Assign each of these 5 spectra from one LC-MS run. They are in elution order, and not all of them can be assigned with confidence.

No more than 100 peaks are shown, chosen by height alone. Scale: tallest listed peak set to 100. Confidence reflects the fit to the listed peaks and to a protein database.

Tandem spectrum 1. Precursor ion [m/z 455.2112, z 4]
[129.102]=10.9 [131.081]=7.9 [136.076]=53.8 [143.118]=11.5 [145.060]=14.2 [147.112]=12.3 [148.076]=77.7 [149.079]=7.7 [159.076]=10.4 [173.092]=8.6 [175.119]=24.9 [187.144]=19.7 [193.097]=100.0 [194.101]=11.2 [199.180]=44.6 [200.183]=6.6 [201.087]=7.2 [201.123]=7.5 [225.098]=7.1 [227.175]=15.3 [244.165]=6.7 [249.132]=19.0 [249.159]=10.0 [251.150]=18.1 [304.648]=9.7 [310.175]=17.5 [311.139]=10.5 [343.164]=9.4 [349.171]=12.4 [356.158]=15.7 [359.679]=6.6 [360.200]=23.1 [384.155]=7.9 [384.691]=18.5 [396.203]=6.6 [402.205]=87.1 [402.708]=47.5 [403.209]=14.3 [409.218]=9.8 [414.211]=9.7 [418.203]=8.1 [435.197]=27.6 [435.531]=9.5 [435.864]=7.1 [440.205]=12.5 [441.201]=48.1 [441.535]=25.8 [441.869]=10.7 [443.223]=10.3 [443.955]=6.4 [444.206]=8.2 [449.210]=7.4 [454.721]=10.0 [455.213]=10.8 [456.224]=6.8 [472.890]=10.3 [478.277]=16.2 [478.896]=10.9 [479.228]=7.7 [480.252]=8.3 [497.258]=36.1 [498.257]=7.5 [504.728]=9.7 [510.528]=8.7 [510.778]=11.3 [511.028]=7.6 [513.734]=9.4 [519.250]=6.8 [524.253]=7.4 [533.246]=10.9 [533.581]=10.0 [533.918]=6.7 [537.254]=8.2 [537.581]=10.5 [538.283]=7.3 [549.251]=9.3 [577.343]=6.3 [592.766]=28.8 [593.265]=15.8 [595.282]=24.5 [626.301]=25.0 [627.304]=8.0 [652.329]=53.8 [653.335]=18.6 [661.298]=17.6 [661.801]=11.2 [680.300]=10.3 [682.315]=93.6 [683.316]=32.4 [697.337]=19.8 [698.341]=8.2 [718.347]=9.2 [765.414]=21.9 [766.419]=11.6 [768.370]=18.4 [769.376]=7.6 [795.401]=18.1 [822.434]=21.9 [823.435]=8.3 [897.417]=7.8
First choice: [Carbamidomethyl]-YYLHSAEEAAEHNAR, likely
What each peak is:
136.08 → imm. Y
175.12 → y1
193.10 → a1
194.10 → a1 13C
249.13 → y4++
304.65 → y5-H2O++
349.17 → y6++
356.16 → a2
360.20 → y3
384.16 → b2
384.69 → y7++
409.22 → internal-LHSA
414.21 → internal-YLH
440.21 → y8-H2O++
441.20 → y12+++
441.54 → y12+++ 13C
441.87 → y12+++ 13C2
449.21 → y8++
455.21 → parent++++
478.90 → y13+++
479.23 → y13+++ 13C
497.26 → y4
498.26 → y4 13C
504.73 → y9-H2O++
513.73 → y9++
533.25 → y14+++
533.58 → y14+++ 13C
533.92 → y14+++ 13C2
549.25 → y10++
592.77 → y11++
593.27 → y11++ 13C
626.30 → y5
627.30 → y5 13C
697.34 → y6
698.34 → y6 13C
768.37 → y7
769.38 → y7 13C
897.42 → y8

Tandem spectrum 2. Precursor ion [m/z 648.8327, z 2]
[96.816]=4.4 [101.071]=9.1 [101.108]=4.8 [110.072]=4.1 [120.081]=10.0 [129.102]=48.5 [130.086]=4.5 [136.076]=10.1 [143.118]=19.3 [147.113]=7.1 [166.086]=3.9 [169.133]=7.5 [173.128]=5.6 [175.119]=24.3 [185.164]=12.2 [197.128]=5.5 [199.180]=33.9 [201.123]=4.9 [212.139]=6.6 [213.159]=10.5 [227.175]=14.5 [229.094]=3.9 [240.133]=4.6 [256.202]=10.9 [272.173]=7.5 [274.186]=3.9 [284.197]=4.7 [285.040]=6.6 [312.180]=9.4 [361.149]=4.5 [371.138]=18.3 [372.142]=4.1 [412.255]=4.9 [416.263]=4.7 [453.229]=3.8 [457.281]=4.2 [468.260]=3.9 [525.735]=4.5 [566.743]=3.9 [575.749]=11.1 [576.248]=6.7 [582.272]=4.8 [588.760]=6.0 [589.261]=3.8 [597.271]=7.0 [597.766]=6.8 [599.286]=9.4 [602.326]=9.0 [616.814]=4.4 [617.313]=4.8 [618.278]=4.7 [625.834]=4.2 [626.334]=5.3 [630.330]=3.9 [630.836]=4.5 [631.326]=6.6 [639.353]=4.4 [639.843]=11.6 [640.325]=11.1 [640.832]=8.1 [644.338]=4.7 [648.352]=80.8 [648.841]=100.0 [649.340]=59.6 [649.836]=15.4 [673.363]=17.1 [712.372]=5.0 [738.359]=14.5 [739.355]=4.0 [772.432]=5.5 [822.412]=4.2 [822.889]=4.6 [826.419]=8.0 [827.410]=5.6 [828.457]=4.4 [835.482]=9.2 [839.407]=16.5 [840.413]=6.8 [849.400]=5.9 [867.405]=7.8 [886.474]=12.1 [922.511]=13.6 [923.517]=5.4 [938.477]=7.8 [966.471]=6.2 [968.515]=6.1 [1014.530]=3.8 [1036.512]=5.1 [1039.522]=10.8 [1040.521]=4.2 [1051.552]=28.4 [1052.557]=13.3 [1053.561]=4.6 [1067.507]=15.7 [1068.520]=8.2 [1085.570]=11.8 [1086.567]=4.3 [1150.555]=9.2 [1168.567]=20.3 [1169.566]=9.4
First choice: KTTVT[Formyl]GVEMFR, probable
Elemental formula: C56H93N15O18S
Bonds covered: 8 of 10
Order not shown by the fragments: G6-V7, M9-F10
What each peak is:
101.11 → a1
120.08 → imm. F
175.12 → y1
212.14 → b2-H2O
412.26 → b4-H2O
453.23 → y3
582.27 → y4
640.33 → parent-NH3++
640.83 → parent-NH3++ 13C
738.36 → y6
827.41 → b8-NH3
849.40 → y7-H2O
867.41 → y7
966.47 → y8
1067.51 → y9
1068.52 → y9 13C
1150.56 → y10-H2O
1168.57 → y10
1169.57 → y10 13C

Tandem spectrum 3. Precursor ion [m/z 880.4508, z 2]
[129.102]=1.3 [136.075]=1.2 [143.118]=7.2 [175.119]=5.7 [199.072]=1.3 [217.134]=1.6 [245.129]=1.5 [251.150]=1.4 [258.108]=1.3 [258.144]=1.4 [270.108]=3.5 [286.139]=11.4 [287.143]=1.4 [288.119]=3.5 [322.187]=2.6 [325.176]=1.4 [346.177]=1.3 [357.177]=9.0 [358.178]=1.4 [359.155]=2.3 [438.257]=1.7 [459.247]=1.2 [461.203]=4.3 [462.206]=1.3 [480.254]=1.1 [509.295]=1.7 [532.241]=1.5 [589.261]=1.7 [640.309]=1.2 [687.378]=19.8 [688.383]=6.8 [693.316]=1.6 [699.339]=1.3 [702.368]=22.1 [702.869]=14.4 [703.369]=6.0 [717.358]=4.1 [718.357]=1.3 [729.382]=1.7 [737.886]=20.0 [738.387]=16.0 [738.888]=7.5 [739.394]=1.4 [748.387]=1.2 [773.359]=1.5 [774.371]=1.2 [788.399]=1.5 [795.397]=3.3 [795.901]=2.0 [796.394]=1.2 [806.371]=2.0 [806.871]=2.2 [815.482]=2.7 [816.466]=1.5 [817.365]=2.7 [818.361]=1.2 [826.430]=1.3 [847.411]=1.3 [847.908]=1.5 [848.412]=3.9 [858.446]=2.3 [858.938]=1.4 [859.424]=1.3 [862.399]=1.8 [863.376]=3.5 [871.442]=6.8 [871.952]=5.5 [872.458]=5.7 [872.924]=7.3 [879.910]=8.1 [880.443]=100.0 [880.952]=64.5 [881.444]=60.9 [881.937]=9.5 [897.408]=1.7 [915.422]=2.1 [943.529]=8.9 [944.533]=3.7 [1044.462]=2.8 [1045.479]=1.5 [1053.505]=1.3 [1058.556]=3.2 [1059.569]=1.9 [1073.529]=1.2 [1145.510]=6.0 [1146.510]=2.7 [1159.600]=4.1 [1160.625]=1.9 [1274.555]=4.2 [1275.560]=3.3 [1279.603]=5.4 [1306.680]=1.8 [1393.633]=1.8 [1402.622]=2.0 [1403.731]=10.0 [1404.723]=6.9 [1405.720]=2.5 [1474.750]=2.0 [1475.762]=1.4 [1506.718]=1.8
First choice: [Carbamidomethyl]-LDAPFTDQKPGTSGLR, probable
Elemental formula: C76H122N22O26
Bonds covered: 10 of 15
Order not shown by the fragments: P10-L15
What each peak is:
143.12 → a1
175.12 → y1
217.13 → internal-PF-CO
245.13 → internal-PF
258.14 → a2
286.14 → b2
287.14 → b2 13C
346.18 → internal-PFT
357.18 → b3
358.18 → b3 13C
461.20 → internal-PFTD
462.21 → internal-PFTD 13C
589.26 → internal-PFTDQ
687.38 → y7
688.38 → y7 13C
699.34 → b13-H2O++
702.37 → y13++
702.87 → y13++ 13C
703.37 → y13++ 13C2
717.36 → internal-PFTDQK
718.36 → internal-PFTDQK 13C
729.38 → y14-NH3++
737.89 → y14++
738.39 → y14++ 13C
738.89 → y14++ 13C2
739.39 → y14++ 13C3
795.40 → y15++
795.90 → y15++ 13C
815.48 → y8
817.37 → b7
871.44 → parent-H2O++
943.53 → y9
944.53 → y9 13C
1058.56 → y10
1059.57 → y10 13C
1073.53 → b9
1159.60 → y11
1306.68 → y12
1403.73 → y13
1404.72 → y13 13C
1405.72 → y13 13C2
1474.75 → y14
1475.76 → y14 13C

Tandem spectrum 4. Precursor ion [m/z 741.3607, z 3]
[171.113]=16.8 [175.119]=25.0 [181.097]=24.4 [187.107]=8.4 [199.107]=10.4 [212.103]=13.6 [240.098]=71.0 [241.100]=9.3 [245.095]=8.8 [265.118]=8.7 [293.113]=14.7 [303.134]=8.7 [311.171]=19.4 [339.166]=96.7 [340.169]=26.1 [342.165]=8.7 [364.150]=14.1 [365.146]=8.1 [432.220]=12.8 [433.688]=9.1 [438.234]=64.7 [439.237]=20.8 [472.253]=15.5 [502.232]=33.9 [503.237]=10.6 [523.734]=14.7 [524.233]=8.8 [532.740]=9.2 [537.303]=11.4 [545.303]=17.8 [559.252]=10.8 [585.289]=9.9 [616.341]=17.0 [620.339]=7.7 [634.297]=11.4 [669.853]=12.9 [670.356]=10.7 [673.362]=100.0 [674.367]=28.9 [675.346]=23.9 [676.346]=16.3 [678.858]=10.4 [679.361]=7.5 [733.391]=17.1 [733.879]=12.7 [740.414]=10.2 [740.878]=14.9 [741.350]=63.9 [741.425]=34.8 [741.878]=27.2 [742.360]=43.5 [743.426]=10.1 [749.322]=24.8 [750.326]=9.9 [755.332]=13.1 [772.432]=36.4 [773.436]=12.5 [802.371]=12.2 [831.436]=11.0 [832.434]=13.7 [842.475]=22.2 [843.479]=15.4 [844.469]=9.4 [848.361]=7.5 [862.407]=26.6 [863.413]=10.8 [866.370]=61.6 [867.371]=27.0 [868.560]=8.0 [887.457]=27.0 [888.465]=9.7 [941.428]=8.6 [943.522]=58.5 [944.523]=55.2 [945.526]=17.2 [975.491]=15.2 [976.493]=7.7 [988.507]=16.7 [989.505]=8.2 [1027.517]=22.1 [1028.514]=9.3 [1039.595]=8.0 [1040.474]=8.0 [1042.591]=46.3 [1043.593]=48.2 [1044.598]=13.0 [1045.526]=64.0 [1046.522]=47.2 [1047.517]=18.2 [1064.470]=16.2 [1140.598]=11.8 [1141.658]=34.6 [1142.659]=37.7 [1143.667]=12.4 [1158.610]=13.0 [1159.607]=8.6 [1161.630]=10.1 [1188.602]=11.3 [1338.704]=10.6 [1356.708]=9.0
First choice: M[Dioxidation]PSAVGYQPTLGTDVGALQER, likely
What each peak is:
175.12 → y1
432.22 → y3
545.30 → y4
585.29 → internal-PTLGTD
616.34 → y5
669.85 → y13-H2O++
670.36 → y13-H2O++ 13C
673.36 → y6
674.37 → y6 13C
678.86 → y13++
679.36 → y13++ 13C
733.88 → y14-H2O++
772.43 → y7
773.44 → y7 13C
848.36 → b8-H2O
866.37 → b8
867.37 → b8 13C
887.46 → y8
888.47 → y8 13C
988.51 → y9
989.51 → y9 13C
1027.52 → y10-H2O
1028.51 → y10-H2O 13C
1045.53 → y10
1046.52 → y10 13C
1047.52 → y10 13C2
1064.47 → b10
1140.60 → y11-H2O
1158.61 → y11
1159.61 → y11 13C
1338.70 → y13-H2O
1356.71 → y13

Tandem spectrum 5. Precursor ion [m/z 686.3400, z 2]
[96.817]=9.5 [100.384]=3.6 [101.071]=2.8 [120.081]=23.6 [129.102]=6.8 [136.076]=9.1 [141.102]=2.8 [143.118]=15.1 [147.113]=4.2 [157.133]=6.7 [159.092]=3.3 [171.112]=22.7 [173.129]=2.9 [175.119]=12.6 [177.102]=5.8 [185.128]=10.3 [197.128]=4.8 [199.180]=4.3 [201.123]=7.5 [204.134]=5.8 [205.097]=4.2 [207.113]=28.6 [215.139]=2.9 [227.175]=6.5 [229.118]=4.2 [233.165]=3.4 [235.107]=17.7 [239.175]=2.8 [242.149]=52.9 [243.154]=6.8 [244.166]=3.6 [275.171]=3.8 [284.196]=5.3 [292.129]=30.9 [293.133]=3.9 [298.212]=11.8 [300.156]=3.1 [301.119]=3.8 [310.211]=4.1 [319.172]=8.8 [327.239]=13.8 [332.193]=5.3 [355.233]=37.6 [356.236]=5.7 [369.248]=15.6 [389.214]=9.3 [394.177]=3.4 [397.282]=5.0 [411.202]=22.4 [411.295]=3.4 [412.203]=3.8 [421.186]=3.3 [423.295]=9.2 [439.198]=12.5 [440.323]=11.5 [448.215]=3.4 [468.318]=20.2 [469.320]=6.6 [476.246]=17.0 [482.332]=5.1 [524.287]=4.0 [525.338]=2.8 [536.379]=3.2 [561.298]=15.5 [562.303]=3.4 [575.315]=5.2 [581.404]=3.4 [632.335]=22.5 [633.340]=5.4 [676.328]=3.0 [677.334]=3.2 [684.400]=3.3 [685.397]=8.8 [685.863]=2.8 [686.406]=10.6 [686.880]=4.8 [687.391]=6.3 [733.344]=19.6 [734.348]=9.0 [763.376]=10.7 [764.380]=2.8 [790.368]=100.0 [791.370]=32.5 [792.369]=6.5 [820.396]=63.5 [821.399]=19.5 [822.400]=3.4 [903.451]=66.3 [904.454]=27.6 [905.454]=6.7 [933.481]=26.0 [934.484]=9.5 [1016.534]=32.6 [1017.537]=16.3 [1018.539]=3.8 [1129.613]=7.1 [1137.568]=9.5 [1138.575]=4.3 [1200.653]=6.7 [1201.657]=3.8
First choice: none found

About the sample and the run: Sample conditions: organism: Synechococcus; treatment: uninfected. Proteins were cut into peptides with trypsin. Mass spectrometer: Q Exactive. Fragmentation method: HCD.